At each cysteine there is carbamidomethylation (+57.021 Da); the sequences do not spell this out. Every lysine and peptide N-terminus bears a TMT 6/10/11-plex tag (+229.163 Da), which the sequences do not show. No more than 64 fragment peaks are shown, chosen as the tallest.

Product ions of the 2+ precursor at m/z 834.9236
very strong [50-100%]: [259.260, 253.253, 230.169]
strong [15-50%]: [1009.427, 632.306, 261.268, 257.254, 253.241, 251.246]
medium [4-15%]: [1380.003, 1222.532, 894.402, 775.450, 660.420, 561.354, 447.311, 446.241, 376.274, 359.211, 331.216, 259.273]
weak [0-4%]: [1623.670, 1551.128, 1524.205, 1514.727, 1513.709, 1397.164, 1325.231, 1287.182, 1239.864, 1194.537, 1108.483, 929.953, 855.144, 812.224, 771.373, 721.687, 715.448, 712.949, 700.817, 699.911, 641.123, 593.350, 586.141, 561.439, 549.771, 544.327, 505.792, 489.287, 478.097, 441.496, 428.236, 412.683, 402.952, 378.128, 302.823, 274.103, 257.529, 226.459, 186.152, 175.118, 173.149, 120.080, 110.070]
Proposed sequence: ESADFDDVNAK, probability 0.99
PTMs: only the fixed ones
Formula: C66[13C]8H115N15[15N]2O26
Error: -4.9 ppm
Matched intensity: 31%
Cleavages seen: 8 of 10
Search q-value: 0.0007
Measured neutral mass: 1667.833 Da
Order not fixed by the main ion series: A3-D4, F5-D6
Annotated peaks:
| m/z | ion |
|---|---|
| 120.080 | immonium F |
| 230.169 | whole tag |
| 274.103 | internal SAD |
| 331.216 | a(1) |
| 359.211 | b(1) |
| 376.274 | y(1) |
| 378.128 | internal DFD |
| 428.236 | b(2)-H2O |
| 446.241 | b(2) |
| 447.311 | y(2) |
| 489.287 | a(3) |
| 544.327 | y(3)-NH3 |
| 561.354 | y(3) |
| 632.306 | b(4) |
| 660.420 | y(4) |
| 775.450 | y(5) |
| 894.402 | b(6) |
| 1009.427 | b(7) |
| 1108.483 | b(8) |
| 1194.537 | a(9) |
| 1222.532 | b(9) |

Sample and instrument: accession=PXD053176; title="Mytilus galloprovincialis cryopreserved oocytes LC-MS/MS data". The material is from Mytilus galloprovincialis. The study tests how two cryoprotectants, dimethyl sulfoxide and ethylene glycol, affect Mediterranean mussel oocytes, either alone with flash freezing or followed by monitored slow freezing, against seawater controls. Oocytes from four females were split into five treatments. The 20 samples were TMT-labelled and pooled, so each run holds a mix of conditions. Sample conditions: material: oocytes; multiplexed conditions: seawater control, DMSO 1.5 M, ethylene glycol 1.5 M, each cryoprotectant with flash freezing or monitored slow freezing; fraction: 1. Proteins were subjected to digestion with trypsin. Recorded on LTQ Orbitrap Elite.